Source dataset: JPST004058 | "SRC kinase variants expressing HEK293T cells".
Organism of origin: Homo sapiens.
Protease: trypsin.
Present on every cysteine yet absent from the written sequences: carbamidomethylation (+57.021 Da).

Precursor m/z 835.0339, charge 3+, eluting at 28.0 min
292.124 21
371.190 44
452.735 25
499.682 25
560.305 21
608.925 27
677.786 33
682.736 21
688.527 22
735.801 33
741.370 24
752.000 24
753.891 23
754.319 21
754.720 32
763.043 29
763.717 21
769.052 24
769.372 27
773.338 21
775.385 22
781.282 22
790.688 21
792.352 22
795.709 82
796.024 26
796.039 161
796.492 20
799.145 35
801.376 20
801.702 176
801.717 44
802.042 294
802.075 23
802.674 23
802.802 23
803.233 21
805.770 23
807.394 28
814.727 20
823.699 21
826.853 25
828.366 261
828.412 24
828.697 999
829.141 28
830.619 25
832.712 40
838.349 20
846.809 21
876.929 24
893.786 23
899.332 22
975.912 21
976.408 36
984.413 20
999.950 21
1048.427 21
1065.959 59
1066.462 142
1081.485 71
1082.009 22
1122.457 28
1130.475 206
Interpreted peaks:
mz,ion
371.19,b3
499.68,y8++
677.79,y11++
773.34,b6-NH3
801.70,precursor-H3PO4+++
802.04,precursor-H3PO4+++ iso1
826.85,b13-H2O++
828.37,precursor-H2O+++
828.70,precursor-NH3+++
975.91,y16-NH3++
976.41,y16-NH3++ iso1
984.41,y16++
1065.96,y17++
1066.46,y17++ iso1
1081.49,y18-H3PO4++
1130.48,y18++
Candidates:
#1 QLEYQQLEDDKLS[+79.9663]QKS[+79.9663]SSSK selected as M+2 - very low
#2 QLEYQQLEDDKLS[+79.9663]QKSS[+79.9663]SSK selected as M+2 - very low
#3 QLEYQQLEDDKLS[+79.9663]QKSSSS[+79.9663]K selected as M+2 - very low
#4 QLEYQQLEDDKLS[+79.9663]QKSSS[+79.9663]SK selected as M+2 - very low
Measured neutral mass: 2502.080 Da (M+2 peak)